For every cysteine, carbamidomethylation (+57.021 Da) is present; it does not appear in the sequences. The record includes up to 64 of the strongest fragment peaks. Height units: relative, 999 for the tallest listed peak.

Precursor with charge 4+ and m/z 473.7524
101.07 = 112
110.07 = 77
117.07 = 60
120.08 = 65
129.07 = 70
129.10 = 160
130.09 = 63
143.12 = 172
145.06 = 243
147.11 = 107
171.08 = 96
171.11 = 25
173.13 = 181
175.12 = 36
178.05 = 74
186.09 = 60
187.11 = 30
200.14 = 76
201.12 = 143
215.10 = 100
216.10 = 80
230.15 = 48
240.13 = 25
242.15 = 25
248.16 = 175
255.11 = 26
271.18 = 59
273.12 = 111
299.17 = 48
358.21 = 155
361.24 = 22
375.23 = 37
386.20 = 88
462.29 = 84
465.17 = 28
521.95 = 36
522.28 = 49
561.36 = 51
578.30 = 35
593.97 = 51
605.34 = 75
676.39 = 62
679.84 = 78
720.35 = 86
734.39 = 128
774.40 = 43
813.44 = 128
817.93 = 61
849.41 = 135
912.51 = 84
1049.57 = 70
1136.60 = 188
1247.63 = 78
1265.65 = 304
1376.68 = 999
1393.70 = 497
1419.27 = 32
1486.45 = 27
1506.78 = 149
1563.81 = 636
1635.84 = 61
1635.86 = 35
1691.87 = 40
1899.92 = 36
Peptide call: ISGAGIQESHVHDVTITK (confidence 99%)
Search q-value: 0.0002 | Precursor neutral mass: 1890.980 Da | Order taken from the database: I1-S2
Ion assignments: [(1376.68, "y12-NH3"), (1563.81, "y14"), (1393.70, "y12"), (1265.65, "y11"), (145.06, "int(SG)"), (1136.60, "y10"), (173.13, "a2"), (248.16, "y2"), (143.12, "int(GI-CO)"), (129.10, "y1-H2O"), (358.21, "a5"), (1506.78, "y13"), (201.12, "b2"), (813.44, "y7"), (101.07, "immonium Q"), (273.12, "int(SGAG)"), (147.11, "y1"), (215.10, "int(DV)"), (386.20, "b5"), (912.51, "y8"), (462.29, "y4"), (216.10, "int(SGA)"), (1247.63, "y11-H2O"), (110.07, "immonium H"), (129.07, "int(GA)"), (1049.57, "y9"), (130.09, "y1-NH3"), (676.39, "y6"), (817.93, "y15²⁺"), (186.09, "int(GAG)"), (117.07, "int(SG-CO)"), (561.36, "y5"), (522.28, "y14³⁺ isotope"), (230.15, "a3"), (299.17, "int(GIQ)"), (1691.87, "y16"), (521.95, "y14³⁺"), (187.11, "int(DV-CO)"), (171.11, "int(GI)"), (240.13, "b3-H2O"), (242.15, "int(IQ)"), (361.24, "y3")]

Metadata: Sample source (organism): Escherichia coli. Sample conditions: strain: chi1488 (minicell-producing); material: minicells (cell poles); extract: anti-GFP pull-down of MS2-GFP-bound RNA, on-bead tryptic digest. Proteolytic enzyme: trypsin. Instrument for these spectra: Q Exactive Plus. Fragment peaks have been charge-reduced to 1+ wherever their charge could be determined.